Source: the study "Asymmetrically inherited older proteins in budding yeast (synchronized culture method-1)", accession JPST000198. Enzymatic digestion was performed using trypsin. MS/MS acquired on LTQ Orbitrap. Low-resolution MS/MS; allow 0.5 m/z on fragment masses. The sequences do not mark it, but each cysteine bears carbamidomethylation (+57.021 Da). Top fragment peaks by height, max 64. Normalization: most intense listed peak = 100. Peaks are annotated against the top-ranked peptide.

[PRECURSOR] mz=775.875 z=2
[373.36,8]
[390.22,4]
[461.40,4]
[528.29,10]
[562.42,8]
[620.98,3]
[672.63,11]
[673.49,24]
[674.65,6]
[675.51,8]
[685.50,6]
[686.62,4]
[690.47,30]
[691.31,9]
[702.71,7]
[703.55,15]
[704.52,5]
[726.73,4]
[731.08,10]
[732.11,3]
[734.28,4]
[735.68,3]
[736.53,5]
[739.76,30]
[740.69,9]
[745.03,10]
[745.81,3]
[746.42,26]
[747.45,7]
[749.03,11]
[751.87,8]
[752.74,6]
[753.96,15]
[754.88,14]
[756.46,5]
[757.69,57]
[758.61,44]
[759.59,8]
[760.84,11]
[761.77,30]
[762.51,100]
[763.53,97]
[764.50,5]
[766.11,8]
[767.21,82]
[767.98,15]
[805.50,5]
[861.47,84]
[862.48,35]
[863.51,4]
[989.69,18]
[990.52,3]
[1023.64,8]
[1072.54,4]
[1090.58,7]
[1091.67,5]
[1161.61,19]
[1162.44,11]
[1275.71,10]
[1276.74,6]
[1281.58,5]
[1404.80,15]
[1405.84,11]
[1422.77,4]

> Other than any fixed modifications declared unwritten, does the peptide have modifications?
No, there is none to report.

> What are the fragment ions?
y(3) 390.22
y(4) 461.40
b(4) 528.29
y(5) 562.42
y(6)-NH3 673.49
y(6)-NH3 13C 674.65
b(5) 675.51
y(6) 690.47
y(6) 13C 691.31
b(6) 746.42
b(6) 13C 747.45
p-H2O^2 767.21
y(7) 805.50
b(7) 861.47
b(7) 13C 862.48
b(8) 989.69
b(8) 13C 990.52
y(9) 1023.64
b(9)-H2O 1072.54
b(9) 1090.58
b(9) 13C 1091.67
b(10) 1161.61
b(10) 13C 1162.44
b(11) 1275.71
b(11) 13C 1276.74
y(11) 1281.58
b(12) 1404.80
b(12) 13C 1405.84

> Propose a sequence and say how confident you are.
IREEFADQTANEK (99%)